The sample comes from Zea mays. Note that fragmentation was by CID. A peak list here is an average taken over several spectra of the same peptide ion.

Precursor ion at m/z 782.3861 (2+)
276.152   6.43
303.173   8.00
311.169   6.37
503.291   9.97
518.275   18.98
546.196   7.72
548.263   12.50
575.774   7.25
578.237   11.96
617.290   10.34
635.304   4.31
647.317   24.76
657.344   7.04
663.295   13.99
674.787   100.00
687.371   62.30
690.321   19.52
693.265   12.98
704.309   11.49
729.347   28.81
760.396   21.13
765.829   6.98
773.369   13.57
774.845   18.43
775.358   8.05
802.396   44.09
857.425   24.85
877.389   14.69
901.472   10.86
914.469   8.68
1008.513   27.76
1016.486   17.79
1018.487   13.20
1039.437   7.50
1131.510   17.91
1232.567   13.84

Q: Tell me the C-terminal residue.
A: R, arginine.

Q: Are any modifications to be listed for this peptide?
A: No.

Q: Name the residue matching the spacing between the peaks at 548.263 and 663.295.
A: The distance between the peaks is 115.032, which fits the residue mass of aspartate (D), 115.027.

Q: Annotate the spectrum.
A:
303.173  y3 +AGR
503.291  y5 +SI
687.371  y7 +PS
802.396  y8 +D
901.472  y9 +V
1016.486  y10 +D
1131.510  y11 +D
1232.567  y12 +T
690.321  y13^2 +F
548.263  b5
663.295  b6 +D
877.389  b8 +VD
635.304  a6
773.369  prec-18^2

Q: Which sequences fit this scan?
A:
1. IAFTDDVDPSSIAGR	very high

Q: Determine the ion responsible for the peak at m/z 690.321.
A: m/z 690.321 = y13^2; the last 13 residues (FTDDVDPSSIAGR), charge 2+.

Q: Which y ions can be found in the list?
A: y3, y5, y7, y8, y9, y10, y11, y12 and y13.

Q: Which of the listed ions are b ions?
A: b5, b6 and b8.